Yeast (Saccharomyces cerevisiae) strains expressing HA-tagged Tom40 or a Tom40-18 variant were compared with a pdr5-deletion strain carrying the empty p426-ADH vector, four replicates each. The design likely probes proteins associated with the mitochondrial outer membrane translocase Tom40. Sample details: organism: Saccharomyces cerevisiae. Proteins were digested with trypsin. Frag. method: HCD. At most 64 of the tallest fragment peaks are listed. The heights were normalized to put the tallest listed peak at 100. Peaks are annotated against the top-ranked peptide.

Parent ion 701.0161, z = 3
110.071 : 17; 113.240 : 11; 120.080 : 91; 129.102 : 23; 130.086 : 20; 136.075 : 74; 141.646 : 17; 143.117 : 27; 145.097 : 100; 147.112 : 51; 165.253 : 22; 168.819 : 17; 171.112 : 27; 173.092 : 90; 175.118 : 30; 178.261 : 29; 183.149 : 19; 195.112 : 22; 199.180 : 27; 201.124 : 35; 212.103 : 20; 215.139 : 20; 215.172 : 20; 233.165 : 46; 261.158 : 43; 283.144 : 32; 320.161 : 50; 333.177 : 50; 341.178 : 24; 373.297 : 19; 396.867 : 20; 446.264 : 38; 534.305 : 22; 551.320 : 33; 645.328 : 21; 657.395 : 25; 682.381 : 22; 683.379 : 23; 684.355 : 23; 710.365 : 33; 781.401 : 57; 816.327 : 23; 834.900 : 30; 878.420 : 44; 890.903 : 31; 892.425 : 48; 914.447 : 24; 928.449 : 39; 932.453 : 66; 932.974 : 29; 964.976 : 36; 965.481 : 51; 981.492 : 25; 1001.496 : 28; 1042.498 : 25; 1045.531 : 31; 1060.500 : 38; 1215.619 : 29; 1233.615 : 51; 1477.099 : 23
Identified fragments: 145.097 a2, 120.080 imm F, 173.092 b2, 136.075 imm Y, 781.401 y7, 147.112 y1, 965.481 y16++ isotope, 333.177 y3, 320.161 b3, 233.165 int. FI-CO, 261.158 int. FI, 928.449 y8, 446.264 y4, 1060.500 b9, 964.976 y16++, 710.365 y6, 834.900 y14++, 932.974 y16-CH4SO++, 1042.498 b9-H2O, 129.102 y1-H2O, 130.086 y1-NH3, 110.071 imm H
Peptide: TAFIVEHDFIM(ox)ATYLADK
Confidence: 99%
Alternative assignments: -
Modifications: oxidation on M11
Calculated mass: 2100.0238 Da
Precursor error: +1.3 ppm
Neutral mass: 2100.026 Da